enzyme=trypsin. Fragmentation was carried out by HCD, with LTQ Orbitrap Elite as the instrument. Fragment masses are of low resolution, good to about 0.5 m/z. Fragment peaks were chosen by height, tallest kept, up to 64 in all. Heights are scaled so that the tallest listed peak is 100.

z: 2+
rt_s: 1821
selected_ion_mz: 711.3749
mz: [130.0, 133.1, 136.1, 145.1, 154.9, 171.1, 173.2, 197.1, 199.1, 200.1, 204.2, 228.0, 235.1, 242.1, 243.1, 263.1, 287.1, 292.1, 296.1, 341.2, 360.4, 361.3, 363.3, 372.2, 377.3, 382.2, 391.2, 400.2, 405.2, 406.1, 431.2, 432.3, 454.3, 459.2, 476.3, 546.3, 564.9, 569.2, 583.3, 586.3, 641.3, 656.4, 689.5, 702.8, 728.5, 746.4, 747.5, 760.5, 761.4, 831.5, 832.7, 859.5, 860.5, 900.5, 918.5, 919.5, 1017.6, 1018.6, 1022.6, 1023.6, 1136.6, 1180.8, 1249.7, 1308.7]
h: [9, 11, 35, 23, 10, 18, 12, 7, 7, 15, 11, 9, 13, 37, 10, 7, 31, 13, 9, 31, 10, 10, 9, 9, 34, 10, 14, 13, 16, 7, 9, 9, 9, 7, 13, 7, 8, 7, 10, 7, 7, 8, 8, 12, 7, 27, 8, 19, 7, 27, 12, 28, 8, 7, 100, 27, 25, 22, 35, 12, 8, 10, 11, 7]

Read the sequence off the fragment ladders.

The precursor m/z of 711.3749 at charge 2+ translates to a neutral mass of 1420.735 Da.

Start at 19.018 (water plus a proton) and follow the y series from the C-terminus:
y2 204.2: +185.2 = perhaps A + N, or G + K/Q (order unknown)
y3 341.2: +137.0 = H
y4 454.3: +113.1 = L/I
y5 583.3: +129.0 = E
y6 746.4: +163.1 = Y
y7 859.5: +113.1 = L/I
y8 1022.6: +163.1 = Y
y10 1249.7: +227.1 = perhaps A + R, or K/Q + V, or L/I + N (order unknown)
From the last y ion to the intact peptide (MH+): 172.0 = perhaps A + T, or D + G (order unknown)

b ladder, read from the N-terminal end, beginning with a proton (1.007):
b2 173.2: +172.2 = perhaps A + T, or D + G (order unknown)
b3 287.1: +113.9 = N
b4 400.2: +113.1 = L/I

These steps get as far as [172.2]NLYLYELH[185.2], leaving the gaps open. I and L are not distinguished.

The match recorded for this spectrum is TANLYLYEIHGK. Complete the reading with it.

TA weighs 172.085, for the gap of 172.2.
GK weighs 185.116, for the gap of 185.2.
Peptide mass: 1420.735 Da (calculated).

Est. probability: 99%
Interpreted peaks:
130.0: y1-NH3+
136.1: immonium Y
145.1: a2+
173.2: b2+
204.2: y2+
287.1: b3+
341.2: y3+
372.2: a4+
382.2: b4-H2O+
400.2: b4+
454.3: y4+
546.3: b5-NH3+
583.3: y5+
728.5: y6-H2O+
746.4: y6+
747.5: y6+ iso1
859.5: y7+
860.5: y7+ iso1
1022.6: y8+
1023.6: y8+ iso1
1249.7: y10+